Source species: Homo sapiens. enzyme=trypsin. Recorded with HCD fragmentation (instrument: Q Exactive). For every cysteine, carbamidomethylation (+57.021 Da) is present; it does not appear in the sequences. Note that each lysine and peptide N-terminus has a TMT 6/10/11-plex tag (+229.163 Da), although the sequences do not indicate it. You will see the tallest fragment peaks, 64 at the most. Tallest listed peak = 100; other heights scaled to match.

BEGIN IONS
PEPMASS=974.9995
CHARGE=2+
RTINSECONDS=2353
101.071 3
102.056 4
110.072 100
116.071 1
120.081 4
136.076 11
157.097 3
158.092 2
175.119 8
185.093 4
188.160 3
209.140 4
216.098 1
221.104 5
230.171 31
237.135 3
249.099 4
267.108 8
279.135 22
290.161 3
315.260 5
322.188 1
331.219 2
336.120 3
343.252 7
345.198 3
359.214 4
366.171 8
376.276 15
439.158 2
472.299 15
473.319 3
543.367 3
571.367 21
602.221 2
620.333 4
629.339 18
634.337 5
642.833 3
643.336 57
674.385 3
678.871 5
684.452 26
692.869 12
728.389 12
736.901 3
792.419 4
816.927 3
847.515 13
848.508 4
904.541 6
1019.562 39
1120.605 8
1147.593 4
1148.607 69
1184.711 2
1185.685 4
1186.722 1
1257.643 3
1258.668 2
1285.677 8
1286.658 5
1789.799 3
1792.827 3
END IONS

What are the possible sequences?
IEVLYGDEHVAQSPY, confident

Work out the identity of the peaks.
101.071: imm. Q, 102.056: imm. E, 110.072: imm. H, 136.076: imm. Y, 157.097: int SP-CO, 185.093: int SP, 209.140: int HV-CO, 216.098: int QS, 230.171: whole tag, 237.135: int HV, 249.099: int EH-H2O, 267.108: int EH, 279.135: y2, 315.260: a1, 336.120: int YGD, 343.252: b1, 366.171: y3, 439.158: int GDEH, 472.299: b2, 543.367: a3, 571.367: b3, 634.337: b9-H2O^2, 643.336: b9^2, 684.452: b4, 692.869: b10^2, 728.389: b11^2, 792.419: b12^2, 847.515: b5, 904.541: b6, 1019.562: b7, 1120.605: a8, 1148.607: b8, 1285.677: b9

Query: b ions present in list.
b1, b2, b3, b4, b5, b6, b7, b8, b9, b10, b11 and b12.

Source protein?
Protein O-glucosyltransferase 3 (POGLUT3, Q7Z4H8), residues 116 to 130.

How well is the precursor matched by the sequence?
We calculate m/z 974.9963, so the error is +3.3 ppm.

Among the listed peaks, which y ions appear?
y2 and y3.